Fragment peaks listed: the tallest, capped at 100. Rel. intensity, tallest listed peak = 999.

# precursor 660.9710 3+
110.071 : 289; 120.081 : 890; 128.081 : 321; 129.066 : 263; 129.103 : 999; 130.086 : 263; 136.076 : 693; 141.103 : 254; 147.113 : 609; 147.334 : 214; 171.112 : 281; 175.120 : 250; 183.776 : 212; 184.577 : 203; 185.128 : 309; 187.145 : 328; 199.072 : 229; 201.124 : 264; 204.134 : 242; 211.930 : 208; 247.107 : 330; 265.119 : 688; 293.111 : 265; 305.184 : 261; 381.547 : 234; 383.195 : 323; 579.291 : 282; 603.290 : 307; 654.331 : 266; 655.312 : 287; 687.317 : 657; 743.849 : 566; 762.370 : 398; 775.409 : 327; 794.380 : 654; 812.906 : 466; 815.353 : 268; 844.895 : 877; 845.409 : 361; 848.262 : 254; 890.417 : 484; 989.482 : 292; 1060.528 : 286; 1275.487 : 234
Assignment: EYTTIC[Carbamidomethyl]RLESFM[Oxidation]ETGK (high, 99%)
PTMs: carbamidomethylation on C6 and oxidation on M12; Chemical formula: C84H133N21O30S2; Mass error: -2.9 ppm; Backbone bonds with an ion: 8 of 15; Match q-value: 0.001; Precursor neutral mass: 1979.891 Da; Stretches of unproven order: E1-Y2, C6-E9, S10-E13
What each peak is:
- 129.103: y1-H2O
- 120.081: imm. F
- 844.895: y14++
- 136.076: imm. Y
- 265.119: a2
- 687.317: y11++
- 794.380: y13++
- 147.113: y1
- 743.849: y12++
- 812.906: y14-CH4SO++
- 655.312: y11-CH4SO++
- 815.353: y7
- 293.111: b2
- 130.086: y1-NH3
- 305.184: y3
- 204.134: y2

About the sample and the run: The study covers Homo sapiens and Mus musculus. Proteolytic enzyme: trypsin. The data were collected using HCD fragmentation.